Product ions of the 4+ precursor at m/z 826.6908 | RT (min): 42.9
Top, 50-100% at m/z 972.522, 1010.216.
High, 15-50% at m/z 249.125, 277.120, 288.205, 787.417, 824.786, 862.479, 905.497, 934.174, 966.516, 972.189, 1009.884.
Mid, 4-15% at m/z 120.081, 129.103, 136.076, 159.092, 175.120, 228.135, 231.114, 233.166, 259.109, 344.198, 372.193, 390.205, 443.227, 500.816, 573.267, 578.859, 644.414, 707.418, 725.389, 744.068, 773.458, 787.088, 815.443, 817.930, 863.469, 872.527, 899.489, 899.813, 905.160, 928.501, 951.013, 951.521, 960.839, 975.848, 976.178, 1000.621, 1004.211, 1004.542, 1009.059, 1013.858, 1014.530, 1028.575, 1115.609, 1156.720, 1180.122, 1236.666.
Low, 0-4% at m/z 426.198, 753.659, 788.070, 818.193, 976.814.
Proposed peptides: {"EFINSQLLETLDRDTDAWGVKVEKVELR": 0.99}
PTMs: none
Formula: C146H235N39O48
Calculated monoisotopic mass: 3302.7147 Da
Error: +5.9 ppm
Bonds covered: 17 of 27
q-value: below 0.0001
Protein: Band 7 protein:Stomatin (MMP1036, Q6LYF5)
Location: 133-160
Species: Methanococcus maripaludis
Observed mass: 3302.734 Da
Order not shown by the fragments: E1-F2, T10-D12, R13-D16, A17-W18, G19-V20, K24-E26
Labelled peaks: 175.120 y1; 288.205 y2; 644.414 y5; 773.458 y6; 872.527 y7; 1000.621 y8; 500.816 y8++; 1156.720 y10; 578.859 y10++; 707.418 y12++; 951.013 y16++; 1115.609 y19++; 744.068 y19+++; 1180.122 y20++; 787.088 y20+++; 1236.666 y21++; 824.786 y21+++; 862.479 y22+++; 905.160 y23+++; 934.174 y24+++; 972.189 y25+++; 1009.884 y26+++; 277.120 b2; 390.205 b3; 259.109 b2-H2O; 372.193 b3-H2O; 573.267 b5-H2O; 249.125 a2; 228.135 internal-IN; 443.227 internal-INSQ; 120.081 immonium F; 159.092 immonium W; 787.417 y20+++ isotope; 905.497 y23+++ isotope; 951.521 y16++ isotope; 972.522 y25+++ isotope; 1010.216 y26+++ isotope

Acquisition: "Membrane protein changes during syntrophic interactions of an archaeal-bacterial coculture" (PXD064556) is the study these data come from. The study's record names Nitratidesulfovibrio vulgaris str. Hildenborough and Methanococcus maripaludis S2. The protease here was trypsin. The measurements used Orbitrap Exploris 480 as the mass spectrometer and HCD for fragmentation.